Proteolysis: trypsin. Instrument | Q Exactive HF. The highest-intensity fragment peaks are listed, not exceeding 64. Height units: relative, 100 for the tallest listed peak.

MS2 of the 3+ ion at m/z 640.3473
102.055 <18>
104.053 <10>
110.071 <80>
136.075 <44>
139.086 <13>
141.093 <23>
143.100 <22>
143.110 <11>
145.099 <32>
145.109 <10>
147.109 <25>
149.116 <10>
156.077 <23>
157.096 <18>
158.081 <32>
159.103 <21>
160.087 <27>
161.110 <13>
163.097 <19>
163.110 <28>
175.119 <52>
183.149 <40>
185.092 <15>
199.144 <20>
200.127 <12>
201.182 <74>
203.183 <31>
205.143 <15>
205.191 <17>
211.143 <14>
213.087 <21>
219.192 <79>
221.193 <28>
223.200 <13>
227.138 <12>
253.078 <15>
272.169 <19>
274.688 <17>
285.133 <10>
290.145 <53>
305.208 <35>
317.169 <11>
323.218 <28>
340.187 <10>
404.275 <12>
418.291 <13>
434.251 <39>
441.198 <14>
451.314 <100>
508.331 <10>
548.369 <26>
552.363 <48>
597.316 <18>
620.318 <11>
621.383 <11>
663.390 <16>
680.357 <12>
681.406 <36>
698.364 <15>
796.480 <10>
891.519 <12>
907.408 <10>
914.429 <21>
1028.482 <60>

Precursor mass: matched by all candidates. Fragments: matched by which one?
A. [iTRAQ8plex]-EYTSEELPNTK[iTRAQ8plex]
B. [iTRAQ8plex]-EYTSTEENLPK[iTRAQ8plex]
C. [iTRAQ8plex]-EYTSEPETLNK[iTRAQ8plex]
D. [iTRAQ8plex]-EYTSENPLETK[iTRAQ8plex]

D.

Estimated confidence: 0.99
Peaks accounted for: 451.314 (y1) | 552.363 (y2) | 681.406 (y3) | 434.251 (b1) | 597.316 (b2) | 698.364 (b3) | 914.429 (b5) | 1028.482 (b6) | 663.390 (y3-H2O) | 680.357 (b3-H2O) | 340.187 (PLE internal) | 102.055 (immonium E) | 136.075 (immonium Y)